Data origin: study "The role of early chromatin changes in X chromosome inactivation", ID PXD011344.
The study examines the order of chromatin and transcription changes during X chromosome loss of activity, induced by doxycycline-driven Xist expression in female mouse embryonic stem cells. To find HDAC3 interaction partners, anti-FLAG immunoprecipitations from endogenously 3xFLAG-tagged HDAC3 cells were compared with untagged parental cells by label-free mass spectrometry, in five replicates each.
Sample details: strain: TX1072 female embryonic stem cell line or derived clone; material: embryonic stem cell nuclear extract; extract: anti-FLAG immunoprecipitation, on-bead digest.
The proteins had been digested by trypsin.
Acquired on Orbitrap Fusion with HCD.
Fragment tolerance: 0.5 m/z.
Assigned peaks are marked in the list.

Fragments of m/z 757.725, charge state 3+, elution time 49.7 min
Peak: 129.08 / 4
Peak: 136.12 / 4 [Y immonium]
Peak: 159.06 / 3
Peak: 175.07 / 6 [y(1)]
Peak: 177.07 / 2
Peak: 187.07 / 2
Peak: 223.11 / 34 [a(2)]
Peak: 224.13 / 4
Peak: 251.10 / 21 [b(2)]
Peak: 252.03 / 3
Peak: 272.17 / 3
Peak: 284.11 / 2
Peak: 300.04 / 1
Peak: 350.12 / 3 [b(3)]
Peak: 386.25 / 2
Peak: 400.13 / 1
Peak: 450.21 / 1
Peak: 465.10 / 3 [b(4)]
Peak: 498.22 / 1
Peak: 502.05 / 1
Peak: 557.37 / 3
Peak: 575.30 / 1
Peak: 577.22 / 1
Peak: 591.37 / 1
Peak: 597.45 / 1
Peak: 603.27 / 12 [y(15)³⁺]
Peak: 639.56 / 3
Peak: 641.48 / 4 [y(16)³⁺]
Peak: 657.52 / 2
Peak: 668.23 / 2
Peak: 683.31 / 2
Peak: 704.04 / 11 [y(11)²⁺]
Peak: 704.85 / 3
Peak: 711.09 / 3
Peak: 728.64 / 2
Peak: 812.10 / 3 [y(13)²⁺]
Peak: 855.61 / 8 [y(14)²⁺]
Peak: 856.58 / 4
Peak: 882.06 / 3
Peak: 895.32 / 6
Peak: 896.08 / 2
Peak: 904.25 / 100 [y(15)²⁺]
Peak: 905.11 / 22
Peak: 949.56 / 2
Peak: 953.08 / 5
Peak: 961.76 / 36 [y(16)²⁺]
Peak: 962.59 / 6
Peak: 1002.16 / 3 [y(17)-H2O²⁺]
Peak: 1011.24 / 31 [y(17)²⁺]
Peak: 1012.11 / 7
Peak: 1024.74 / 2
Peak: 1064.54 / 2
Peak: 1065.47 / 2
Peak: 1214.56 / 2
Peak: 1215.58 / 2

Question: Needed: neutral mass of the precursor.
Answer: Using (m/z − 1.00728) × 3, the mass is 2270.153 Da.

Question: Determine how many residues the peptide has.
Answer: The peptide has 19 residues.

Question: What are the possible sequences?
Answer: SYVDPSTDERLSYTQLLKR
Confidence: 99%

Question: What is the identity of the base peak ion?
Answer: The ion y(15)²⁺ accounts for m/z 904.25: the last 15 residues (PSTDERLSYTQLLKR), charge 2+.

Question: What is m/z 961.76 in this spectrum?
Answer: Assignment for m/z 961.76: y(16)²⁺, i.e. the last 16 residues (DPSTDERLSYTQLLKR), charge 2+.

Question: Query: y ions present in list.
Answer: y1, y11, y13, y14, y15, y16 and y17.

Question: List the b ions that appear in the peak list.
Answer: b2, b3 and b4.